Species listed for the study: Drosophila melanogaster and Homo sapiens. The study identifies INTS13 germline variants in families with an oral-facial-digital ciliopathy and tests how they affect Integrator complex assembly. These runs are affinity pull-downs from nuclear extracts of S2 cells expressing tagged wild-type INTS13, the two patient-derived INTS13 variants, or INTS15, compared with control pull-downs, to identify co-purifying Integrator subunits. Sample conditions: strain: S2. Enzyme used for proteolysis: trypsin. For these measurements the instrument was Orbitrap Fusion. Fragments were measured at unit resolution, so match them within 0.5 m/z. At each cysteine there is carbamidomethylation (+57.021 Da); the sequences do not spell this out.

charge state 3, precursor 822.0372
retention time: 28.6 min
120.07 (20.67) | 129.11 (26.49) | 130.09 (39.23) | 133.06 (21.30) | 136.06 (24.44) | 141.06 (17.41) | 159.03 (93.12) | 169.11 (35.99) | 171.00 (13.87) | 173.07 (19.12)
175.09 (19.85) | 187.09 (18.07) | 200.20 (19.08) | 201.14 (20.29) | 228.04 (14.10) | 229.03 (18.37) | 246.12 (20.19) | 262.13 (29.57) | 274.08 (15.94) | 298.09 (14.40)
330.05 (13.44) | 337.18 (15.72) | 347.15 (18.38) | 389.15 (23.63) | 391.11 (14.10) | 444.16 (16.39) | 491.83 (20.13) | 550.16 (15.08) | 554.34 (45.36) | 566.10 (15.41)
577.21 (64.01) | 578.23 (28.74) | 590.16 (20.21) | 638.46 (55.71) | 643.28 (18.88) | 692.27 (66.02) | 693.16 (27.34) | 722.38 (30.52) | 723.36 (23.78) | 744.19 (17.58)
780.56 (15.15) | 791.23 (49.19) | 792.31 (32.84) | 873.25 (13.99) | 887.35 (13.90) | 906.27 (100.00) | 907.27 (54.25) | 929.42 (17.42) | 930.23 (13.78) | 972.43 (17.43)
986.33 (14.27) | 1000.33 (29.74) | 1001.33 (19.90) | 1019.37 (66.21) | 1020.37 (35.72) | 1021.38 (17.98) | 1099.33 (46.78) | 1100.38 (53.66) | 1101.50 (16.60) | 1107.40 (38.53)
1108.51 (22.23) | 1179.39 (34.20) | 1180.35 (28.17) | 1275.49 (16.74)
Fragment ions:
175.09	y1 +R
262.13	y2 +S
391.11	y3 +E
577.21	y4 +W
692.27	y5 +D
791.23	y6 +V
906.27	y7 +D
1019.37	y8 +L
1179.39	y9 +C
171.00	b2 +LG
744.19	b7
1000.33	b10 +QGA
1099.33	b11 +V
643.28	b12(2+) +W
887.35	b16(2+)
491.83	b10-18(2+)
550.16	b5 or b11(2+)
590.16	y9(2+) or b6-17
929.42	y15(2+) or b9
136.06	Imm-Y
159.03	Imm-W
578.23	y4 M+1
693.16	y5 M+1
907.27	y7 M+1
1020.37	y8 M+1
1180.35	y9 M+1
ID: LGTYDGHQGAVWCLDVDWESR
Match confidence: confident, 99%
Modified residues: only the fixed ones
Formula: C108H154N30O35S
Cleavages seen: 13 of 20
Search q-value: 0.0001
From protein: Eukaryotic translation initiation factor 3 subunit I (eIF3i, O02195)
Residues: 45-65
Measured neutral mass: 2463.090 Da
Residues whose order the peaks leave open: L1-G2, T3-H7, Q8-A10